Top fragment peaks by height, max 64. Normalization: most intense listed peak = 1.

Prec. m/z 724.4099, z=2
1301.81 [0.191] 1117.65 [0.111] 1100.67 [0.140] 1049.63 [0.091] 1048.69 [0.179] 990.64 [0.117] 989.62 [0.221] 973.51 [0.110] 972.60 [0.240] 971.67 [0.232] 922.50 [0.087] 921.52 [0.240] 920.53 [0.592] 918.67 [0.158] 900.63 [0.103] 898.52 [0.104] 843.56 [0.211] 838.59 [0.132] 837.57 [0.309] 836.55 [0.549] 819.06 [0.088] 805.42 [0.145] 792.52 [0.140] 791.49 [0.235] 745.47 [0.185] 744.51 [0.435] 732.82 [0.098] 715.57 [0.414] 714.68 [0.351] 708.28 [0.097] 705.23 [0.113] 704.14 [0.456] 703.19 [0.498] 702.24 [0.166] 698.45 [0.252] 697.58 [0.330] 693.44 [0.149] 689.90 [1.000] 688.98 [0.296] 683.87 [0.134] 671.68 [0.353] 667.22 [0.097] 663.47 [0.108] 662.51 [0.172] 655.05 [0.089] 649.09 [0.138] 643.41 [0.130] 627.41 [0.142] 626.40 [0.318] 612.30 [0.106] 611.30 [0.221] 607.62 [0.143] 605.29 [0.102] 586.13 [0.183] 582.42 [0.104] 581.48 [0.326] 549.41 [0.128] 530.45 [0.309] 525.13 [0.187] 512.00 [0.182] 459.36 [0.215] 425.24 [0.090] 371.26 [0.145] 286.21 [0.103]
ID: AYLEQVTLAQALK [secure]
Modifications: none
Calculated mass: 1446.8082 Da
Share of listed intensity explained: 31%
Cleavages seen: 11 of 12
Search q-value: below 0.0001
Protein match: 1-deoxy-D-xylulose 5-phosphate reductoisomerase (dxr, A0AAC9W466)
Protein positions: 186-198
Taxon: Eubacterium limosum
Observed mass: 1446.805 Da
Peak assignments: 744.51: y7, 715.57: prec-H2O²⁺, 530.45: y5, 688.98: y12²⁺, 972.60: b9-NH3, 971.67: y9, 989.62: b9, 459.36: y4, 843.56: y8, 1301.81: b12, 745.47: y7 13C, 918.67: b8, 805.42: b7, 607.62: y11²⁺, 1100.67: y10, 643.41: y6, 990.64: b9 13C, 1117.65: b10, 973.51: b9-NH3 13C, 900.63: b8-H2O, 605.29: b5

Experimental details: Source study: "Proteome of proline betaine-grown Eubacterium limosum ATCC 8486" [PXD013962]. The specimen is from Eubacterium limosum. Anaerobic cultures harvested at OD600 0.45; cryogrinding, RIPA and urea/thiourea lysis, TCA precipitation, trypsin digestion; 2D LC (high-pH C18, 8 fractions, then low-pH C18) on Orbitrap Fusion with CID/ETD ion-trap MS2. Experimental condition: strain: ATCC 8486; material: cells; medium: defined medium with 50 mM proline betaine; treatment: growth substrate proline betaine. Digestion was done with trypsin. The instrument used was Orbitrap Fusion. Expect fragment mass errors of up to 0.5 m/z.